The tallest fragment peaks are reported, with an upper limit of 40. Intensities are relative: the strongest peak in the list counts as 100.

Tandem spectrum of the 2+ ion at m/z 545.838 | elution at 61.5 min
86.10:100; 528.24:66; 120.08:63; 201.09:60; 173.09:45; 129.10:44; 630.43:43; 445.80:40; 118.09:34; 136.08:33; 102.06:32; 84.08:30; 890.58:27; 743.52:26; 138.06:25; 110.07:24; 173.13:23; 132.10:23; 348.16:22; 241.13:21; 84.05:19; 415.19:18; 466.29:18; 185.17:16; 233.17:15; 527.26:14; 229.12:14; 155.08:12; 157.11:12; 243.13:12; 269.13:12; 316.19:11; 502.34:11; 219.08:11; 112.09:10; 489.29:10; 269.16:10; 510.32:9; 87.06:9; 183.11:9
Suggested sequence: AEFIKRTIL (firm)
Elemental formula: C51H87N13O13
Theoretical neutral mass: 1089.6546 Da
Share of listed intensity explained: 54%
Organism: Homo sapiens
Residues whose order the peaks leave open: R6-I8
Explained peaks:
m/z 84.05: immonium E-H2O
m/z 84.08: immonium K-NH3
m/z 86.10: immonium L/I
m/z 102.06: immonium E
m/z 112.09: immonium R-NH3
m/z 120.08: immonium F
m/z 132.10: y1
m/z 173.09: a2
m/z 201.09: b2
m/z 348.16: b3
m/z 445.80: y7^2
m/z 502.34: y4
m/z 510.32: y8^2
m/z 630.43: y5
m/z 743.52: y6
m/z 890.58: y7

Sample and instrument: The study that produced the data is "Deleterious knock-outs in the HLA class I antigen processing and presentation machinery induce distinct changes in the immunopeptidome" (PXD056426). Sample from Homo sapiens. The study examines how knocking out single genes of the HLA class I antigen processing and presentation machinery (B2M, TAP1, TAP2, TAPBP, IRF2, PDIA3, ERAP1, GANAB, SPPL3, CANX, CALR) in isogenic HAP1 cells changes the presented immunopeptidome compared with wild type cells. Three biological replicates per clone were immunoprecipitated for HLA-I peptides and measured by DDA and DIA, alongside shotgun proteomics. The sample: strain: HAP1; material: cultured cells; extract: HLA class I immunopeptides (W6/32 immunoprecipitation). Protease digestion: not performed. The measurements used Q Exactive HF as the mass spectrometer and HCD for fragmentation.